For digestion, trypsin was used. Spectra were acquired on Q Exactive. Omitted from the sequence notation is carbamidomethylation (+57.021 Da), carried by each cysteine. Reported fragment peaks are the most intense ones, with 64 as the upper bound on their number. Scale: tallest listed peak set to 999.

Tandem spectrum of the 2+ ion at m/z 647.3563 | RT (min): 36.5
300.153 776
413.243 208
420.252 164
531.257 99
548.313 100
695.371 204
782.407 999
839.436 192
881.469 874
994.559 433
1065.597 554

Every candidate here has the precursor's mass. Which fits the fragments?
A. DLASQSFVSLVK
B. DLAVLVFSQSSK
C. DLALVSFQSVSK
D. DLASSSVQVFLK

The answer is DLALVSFQSVSK, option C. Matched fragment ions of the b and y series: 3 for A, 4 for B, 9 for C and 3 for D.

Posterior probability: 99%
Matched peaks: 420.25 y4; 548.31 y5; 695.37 y6; 782.41 y7; 881.47 y8; 994.56 y9; 1065.60 y10; 300.15 b3; 413.24 b4